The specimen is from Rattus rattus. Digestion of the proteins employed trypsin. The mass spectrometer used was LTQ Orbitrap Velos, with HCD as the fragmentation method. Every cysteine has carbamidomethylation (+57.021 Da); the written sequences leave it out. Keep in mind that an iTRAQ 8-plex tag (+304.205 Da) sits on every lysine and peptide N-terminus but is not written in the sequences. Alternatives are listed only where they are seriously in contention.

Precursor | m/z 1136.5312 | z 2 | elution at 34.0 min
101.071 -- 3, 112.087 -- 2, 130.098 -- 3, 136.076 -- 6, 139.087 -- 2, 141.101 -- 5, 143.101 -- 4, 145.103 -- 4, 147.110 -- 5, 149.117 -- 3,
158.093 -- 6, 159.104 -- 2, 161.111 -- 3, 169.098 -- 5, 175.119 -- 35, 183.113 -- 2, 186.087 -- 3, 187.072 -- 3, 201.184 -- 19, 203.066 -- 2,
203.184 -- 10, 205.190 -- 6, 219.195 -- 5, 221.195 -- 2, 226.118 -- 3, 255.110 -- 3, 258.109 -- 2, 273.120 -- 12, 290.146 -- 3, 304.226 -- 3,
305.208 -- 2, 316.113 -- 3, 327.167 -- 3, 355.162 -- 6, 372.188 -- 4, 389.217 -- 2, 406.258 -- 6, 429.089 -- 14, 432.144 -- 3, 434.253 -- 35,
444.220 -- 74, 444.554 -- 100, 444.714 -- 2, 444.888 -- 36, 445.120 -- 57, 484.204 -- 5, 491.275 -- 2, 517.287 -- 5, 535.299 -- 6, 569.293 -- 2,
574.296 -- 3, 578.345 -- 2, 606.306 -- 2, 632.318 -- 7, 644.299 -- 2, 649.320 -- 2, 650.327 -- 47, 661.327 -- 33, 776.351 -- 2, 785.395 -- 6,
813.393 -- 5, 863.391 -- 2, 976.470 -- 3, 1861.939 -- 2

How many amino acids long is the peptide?
18 amino acid residues.

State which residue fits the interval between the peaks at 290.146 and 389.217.
For a gap of 99.071, the match is valine (V), with residue mass 99.068.

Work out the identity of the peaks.
y1 = 175.119; y2 = 290.146; y3 = 389.217; y5 = 574.296; y6 = 661.327; y7 = 776.351; y8 = 863.391; y9 = 976.470; b1 = 434.253; b2 = 535.299; b3 = 650.327; b4 = 813.393; y1-NH3 = 158.093; y2-NH3 = 273.120; y3-NH3 = 372.188; y6-NH3 = 644.299; b3-H2O = 632.318; a1 = 406.258; a4 = 785.395; internal-PAG = 226.118; internal-AGE = 258.109; internal-GEE = 316.113; internal-PAGE = 355.162; internal-PAGEE = 484.204; imm Q = 101.071; imm R-NH3 = 112.087; imm Y = 136.076; intact tag = 305.208

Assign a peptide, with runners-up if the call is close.
1) ETDYPAGEELSDSGQVDR [0.99]

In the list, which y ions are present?
y1, y2, y3, y5, y6, y7, y8 and y9.

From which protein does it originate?
C-Jun-amino-terminal kinase-interacting protein 4 (Spag9, A0A0G2K6E8, Rattus norvegicus), residues 807 to 824 (not unique: other genes encoding it, 1).

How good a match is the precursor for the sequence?
Expected m/z 1136.5296; deviation +1.4 ppm.